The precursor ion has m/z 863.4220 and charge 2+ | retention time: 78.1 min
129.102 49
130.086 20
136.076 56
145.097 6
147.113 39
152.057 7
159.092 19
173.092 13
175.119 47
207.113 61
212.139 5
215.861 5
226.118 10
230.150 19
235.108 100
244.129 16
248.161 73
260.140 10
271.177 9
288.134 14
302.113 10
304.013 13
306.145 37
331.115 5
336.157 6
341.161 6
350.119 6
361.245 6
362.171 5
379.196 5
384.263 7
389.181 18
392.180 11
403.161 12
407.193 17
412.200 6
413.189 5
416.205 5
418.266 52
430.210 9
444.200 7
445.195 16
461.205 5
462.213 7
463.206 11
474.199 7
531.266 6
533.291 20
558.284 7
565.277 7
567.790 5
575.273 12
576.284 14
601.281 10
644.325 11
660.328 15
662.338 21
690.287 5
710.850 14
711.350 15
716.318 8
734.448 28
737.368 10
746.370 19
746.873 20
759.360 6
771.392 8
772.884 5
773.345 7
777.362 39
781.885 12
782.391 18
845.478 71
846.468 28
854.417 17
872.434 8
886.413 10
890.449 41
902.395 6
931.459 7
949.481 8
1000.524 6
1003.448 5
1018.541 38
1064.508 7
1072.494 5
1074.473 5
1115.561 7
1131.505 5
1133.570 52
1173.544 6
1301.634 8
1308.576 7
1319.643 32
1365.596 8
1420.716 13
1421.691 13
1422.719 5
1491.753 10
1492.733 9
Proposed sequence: YAATWDKLDEDGLTK - very strong, 99%
Modified residues: none
Formula: C77H116N18O27
Share of listed intensity explained: 69%
Bond coverage: 14 of 14
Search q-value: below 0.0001
Protein: Cytochrome c oxidase subunit III (fixP, A0AAI8QI59)
Residues: 102-116
Order not fixed by the main ion series: none
Labelled peaks:
| m/z | ion |
|---|---|
| 235.108 | b2 |
| 248.161 | y2 |
| 207.113 | a2 |
| 136.076 | Imm-Y |
| 1133.570 | y10 |
| 418.266 | y4 |
| 129.102 | y1-H2O |
| 890.449 | y8 |
| 147.113 | y1 |
| 777.362 | y7 |
| 1018.541 | y9 |
| 306.145 | b3 |
| 1319.643 | y11 |
| 662.338 | y6 |
| 746.873 | y13²⁺ 13C |
| 130.086 | y1-NH3 |
| 533.291 | y5 |
| 159.092 | Imm-W |
| 230.150 | y2-H2O |
| 746.370 | y13²⁺ |
| 782.391 | y14²⁺ 13C |
| 389.181 | y7²⁺ |
| 407.193 | b4 |
| 854.417 | parent-H2O²⁺ |
| 244.129 | int(DK) |
| 711.350 | y12²⁺ 13C |
| 660.328 | y11²⁺ |
| 288.134 | b3-H2O |
| 710.850 | y12²⁺ |
| 173.092 | int(AT) |
| 781.885 | y14²⁺ |
| 403.161 | int(TWD) |
| 644.325 | y6-H2O |
| 302.113 | int(WD) |
| 737.368 | y13-H2O²⁺ |
| 430.210 | int(WDK) |
| 1365.596 | b12 |
| 949.481 | b8 |
| 872.434 | y8-H2O |
| 1301.634 | y11-H2O |
| 1064.508 | b9 |
| 931.459 | b8-H2O |
| 1308.576 | b11 |
| 1115.561 | y10-H2O |
| 474.199 | int(ATWD) |
| 558.284 | y10-H2O²⁺ |
| 759.360 | y7-H2O |
| 145.097 | int(AT-CO) |
| 361.245 | y3 |
| 1000.524 | y9-H2O |
| 379.196 | a4 |
| 772.884 | y14-H2O²⁺ |
| 690.287 | b6-H2O |

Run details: Sample: Helicobacter cinaedi CCUG 18818 = ATCC BAA-847. Sample details: strain: ATCC BAA-847. Enzyme used for proteolysis: trypsin. The instrument in this experiment was Q Exactive HF.